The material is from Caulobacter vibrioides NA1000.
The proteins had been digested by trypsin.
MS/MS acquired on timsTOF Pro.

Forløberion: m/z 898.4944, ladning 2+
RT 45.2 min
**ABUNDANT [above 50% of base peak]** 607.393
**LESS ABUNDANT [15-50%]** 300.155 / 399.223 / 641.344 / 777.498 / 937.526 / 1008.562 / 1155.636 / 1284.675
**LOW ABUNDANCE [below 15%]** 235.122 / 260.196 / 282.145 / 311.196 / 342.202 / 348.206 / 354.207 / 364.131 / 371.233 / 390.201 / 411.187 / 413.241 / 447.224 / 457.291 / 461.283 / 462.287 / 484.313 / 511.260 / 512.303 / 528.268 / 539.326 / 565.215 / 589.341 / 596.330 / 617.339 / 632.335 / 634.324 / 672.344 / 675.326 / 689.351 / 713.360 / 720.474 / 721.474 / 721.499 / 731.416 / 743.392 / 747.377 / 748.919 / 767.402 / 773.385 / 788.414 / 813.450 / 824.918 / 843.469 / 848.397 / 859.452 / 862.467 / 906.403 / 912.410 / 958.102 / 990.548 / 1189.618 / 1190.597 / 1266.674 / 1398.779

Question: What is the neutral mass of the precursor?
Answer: In daltons, 1794.974, from (m/z − 1.00728) × 2.

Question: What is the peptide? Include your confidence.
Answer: GLEVIEFAC[+57.0215]GIPHILK - high

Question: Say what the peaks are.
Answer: y5 (607.393), b4 (399.223), b3 (300.155), y8 (937.526), y11 (1284.675), y9 (1008.562), y10 (1155.636), y7 (777.498), b6 (641.344), b7 (788.414), b5 (512.303), y2 (260.196), b8 (859.452), internal LEV (342.202), internal IPHI (461.283), a5 (484.313), b3-H2O (282.145), y6 (720.474), y11-H2O (1266.674), y13^2 (748.919), internal IEF (390.201), y11-NH3^2 (634.324)

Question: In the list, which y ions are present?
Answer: y2, y5, y6, y7, y8, y9, y10, y11 and y13.

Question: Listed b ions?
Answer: b3, b4, b5, b6, b7 and b8.

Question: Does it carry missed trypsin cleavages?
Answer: None present.